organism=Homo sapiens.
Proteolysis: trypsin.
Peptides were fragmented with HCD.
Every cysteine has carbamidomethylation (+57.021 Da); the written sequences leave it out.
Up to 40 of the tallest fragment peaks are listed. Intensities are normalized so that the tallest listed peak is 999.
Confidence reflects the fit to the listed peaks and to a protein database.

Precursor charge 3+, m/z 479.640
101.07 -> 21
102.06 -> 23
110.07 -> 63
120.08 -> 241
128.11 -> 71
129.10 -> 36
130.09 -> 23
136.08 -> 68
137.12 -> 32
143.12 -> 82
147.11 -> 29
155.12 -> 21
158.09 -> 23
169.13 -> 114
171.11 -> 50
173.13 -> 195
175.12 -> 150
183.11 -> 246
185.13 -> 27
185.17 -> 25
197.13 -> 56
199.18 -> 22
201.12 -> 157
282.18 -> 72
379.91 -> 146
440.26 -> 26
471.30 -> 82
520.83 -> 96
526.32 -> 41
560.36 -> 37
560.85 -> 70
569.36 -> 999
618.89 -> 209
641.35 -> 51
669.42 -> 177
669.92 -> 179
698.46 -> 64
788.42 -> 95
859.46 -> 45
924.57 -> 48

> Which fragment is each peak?
175.12 is y1 +R | 698.46 is y6 | 471.30 is y8(2+) +SR | 520.83 is y9(2+) +V | 569.36 is y10(2+) +P | 379.91 is y10(3+) | 618.89 is y11(2+) +V | 669.42 is y12(2+) +T | 201.12 is b2 +VT | 158.09 is y1-NH3 | 924.57 is y8-NH3 | 560.36 is y10-H2O(2+) | 560.85 is y10-NH3(2+) | 183.11 is b2-H2O | 282.18 is b3-H2O | 173.13 is a2 | 169.13 is internal VP-CO | 197.13 is internal VP | 440.26 is internal PVSR | 669.92 is y12(2+) M+1

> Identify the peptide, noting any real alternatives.
VTVPVSRPVLTLR
Match confidence: 99%